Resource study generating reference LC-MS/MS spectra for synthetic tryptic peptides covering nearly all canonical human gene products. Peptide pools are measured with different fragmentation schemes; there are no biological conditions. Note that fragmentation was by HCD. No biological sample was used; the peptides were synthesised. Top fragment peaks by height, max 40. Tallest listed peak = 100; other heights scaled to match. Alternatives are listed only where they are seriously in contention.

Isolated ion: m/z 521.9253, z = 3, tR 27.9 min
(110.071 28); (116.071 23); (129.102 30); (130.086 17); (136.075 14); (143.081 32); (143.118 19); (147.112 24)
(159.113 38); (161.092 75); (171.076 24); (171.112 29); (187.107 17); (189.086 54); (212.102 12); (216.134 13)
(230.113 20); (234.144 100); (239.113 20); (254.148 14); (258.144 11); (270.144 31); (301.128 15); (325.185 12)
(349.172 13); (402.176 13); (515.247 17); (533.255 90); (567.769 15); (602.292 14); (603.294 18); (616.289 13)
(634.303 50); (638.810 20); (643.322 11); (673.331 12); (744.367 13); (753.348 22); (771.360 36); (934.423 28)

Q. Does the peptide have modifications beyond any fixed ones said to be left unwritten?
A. No reportable modification.

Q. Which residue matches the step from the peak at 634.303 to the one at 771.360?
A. A residue mass of 137.059, that of histidine (H), matches the observed gap of 137.057.

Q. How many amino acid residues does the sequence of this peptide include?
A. Peptide length = 15 residues.

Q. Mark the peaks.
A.
110.071	imm H
129.102	y1-H2O
130.086	y1-NH3
136.075	imm Y
143.081	internal AA
143.118	internal VA-CO
147.112	y1
159.113	internal SV-CO
161.092	a2
171.076	b2-H2O
171.112	internal VA
187.107	internal SV
189.086	b2
212.102	internal AAS-H2O
216.134	y2-H2O
230.113	internal AAS
234.144	y2
239.113	internal HT
258.144	internal SVA
270.144	b3-H2O
301.128	internal YH
349.172	y3
402.176	internal YHT
515.247	y5-H2O
533.255	y5
567.769	y10^2+
603.294	y11^2+
616.289	y6-H2O
634.303	y6
638.810	y12^2+
753.348	y7-H2O
771.360	y7
934.423	y8

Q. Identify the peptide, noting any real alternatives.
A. TSVAASLYHTPSDSK, confident

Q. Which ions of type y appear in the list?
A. y1, y2, y3, y5, y6, y7, y8, y10, y11 and y12.

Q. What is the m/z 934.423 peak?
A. m/z 934.423 corresponds to y8, i.e. the last 8 residues (YHTPSDSK), charge 1+.

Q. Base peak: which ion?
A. m/z 234.144 is y2: the last 2 residues (SK), charge 1+.